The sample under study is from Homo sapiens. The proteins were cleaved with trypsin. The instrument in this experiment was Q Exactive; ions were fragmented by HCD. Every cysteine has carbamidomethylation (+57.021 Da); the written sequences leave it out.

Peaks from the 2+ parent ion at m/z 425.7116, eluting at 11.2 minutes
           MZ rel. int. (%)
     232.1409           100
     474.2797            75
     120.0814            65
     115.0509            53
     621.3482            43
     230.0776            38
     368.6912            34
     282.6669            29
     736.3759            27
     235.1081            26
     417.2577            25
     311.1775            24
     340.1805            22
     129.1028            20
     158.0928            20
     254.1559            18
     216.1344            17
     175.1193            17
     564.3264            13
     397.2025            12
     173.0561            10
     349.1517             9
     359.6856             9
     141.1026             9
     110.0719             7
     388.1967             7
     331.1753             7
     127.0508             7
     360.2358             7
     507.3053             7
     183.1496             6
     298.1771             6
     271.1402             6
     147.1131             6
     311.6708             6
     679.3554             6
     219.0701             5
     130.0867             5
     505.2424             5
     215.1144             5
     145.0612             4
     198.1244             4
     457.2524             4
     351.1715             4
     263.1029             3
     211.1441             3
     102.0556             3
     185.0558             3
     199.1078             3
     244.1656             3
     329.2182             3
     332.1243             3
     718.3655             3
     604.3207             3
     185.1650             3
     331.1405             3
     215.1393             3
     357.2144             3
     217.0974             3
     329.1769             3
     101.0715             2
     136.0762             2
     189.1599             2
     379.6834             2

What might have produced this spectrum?
GGDFK[GG]GR 99%

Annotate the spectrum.
115.0509 -> b2, 120.0814 -> imm F, 145.0612 -> int(GD-CO), 158.0928 -> y1-NH3, 173.0561 -> int(GD), 175.1193 -> y1, 215.1144 -> y2-NH3, 230.0776 -> b3, 232.1409 -> y2, 235.1081 -> int(DF-CO), 263.1029 -> int(DF), 311.1775 -> y4++, 359.6856 -> y5-H2O++, 368.6912 -> y5++, 388.1967 -> y6-H2O++, 397.2025 -> y6++, 457.2524 -> y3-NH3, 474.2797 -> y3, 505.2424 -> int(DFK[GG]), 604.3207 -> y4-NH3, 621.3482 -> y4, 718.3655 -> y5-H2O, 736.3759 -> y5